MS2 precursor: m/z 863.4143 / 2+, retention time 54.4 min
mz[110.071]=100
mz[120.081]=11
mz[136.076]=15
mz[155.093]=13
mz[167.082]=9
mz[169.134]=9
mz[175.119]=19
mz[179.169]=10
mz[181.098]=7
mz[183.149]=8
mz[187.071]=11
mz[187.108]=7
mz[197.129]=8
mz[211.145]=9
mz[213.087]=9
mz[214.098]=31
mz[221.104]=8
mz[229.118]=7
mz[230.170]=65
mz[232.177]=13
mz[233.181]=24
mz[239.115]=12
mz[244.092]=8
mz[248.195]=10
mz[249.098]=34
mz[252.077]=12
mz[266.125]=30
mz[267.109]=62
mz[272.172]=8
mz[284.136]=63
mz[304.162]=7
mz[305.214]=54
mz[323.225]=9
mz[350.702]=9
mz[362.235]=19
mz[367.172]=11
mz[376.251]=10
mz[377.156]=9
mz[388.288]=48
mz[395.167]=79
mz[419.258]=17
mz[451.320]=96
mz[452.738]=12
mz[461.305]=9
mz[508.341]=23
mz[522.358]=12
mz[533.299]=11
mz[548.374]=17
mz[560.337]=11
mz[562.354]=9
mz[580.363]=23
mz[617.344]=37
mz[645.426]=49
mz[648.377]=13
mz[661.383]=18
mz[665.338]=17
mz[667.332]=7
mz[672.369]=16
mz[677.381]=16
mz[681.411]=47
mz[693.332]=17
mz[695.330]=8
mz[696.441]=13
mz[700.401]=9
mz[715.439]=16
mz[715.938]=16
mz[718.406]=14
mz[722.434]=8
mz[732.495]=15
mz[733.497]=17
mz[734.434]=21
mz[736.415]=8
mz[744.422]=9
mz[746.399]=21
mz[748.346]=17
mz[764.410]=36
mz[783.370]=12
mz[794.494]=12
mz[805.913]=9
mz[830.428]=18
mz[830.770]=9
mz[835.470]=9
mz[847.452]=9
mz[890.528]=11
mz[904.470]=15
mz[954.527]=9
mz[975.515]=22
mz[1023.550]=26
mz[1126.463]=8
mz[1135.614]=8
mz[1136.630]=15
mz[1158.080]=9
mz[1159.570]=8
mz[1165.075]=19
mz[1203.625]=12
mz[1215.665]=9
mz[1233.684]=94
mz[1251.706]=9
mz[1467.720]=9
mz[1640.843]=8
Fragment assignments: {"y_1": 451.32, "y_2": 580.36, "y_3": 681.41, "y_4": 794.49, "y_5": 954.53, "b_2": 267.11, "b_3": 395.17, "y_2-H2O": 562.35, "y_6-H3PO4": 1023.55, "y_7-H3PO4": 1136.63, "y_8-H3PO4": 1233.68, "y_8-H3PO4++": 617.34, "b_2-H2O": 249.10, "b_3-H2O": 377.16, "a_2": 239.12, "a_3": 367.17, "immonium H": 110.07, "cleaved tag": 305.21}
Best hit: [+42.0106]-SHQPLS[+79.9663]C[+57.0215]LTEK[+304.2071], probability 0.99
Formula: C64[13C]7H118N17[15N]2O26PS
Theoretical neutral mass: 1724.8129 Da
Precursor mass error: +0.6 ppm
Bonds covered: 7 of 10
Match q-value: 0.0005
From protein: Optineurin (OPTN, Q96CV9)
Residues whose order the peaks leave open: S1-H2, P4-S6

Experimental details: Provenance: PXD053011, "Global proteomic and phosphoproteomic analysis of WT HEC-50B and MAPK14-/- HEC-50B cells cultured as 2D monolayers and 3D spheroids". The material is from Homo sapiens. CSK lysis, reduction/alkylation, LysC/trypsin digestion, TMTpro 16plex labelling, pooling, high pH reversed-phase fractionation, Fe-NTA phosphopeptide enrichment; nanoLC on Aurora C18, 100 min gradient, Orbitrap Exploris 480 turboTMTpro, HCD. Recorded for this sample: strain: HEC-50B; material: cells; time: 12 days culture; extract: phosphopeptides (Fe-NTA enrichment); mixed conditions: wild type and MAPK14 knockout, 2D monolayer and 3D spheroid; fraction: 1. Proteolysis: trypsin. Mass spectrometer: Orbitrap Exploris 480. Fragmentation method: HCD.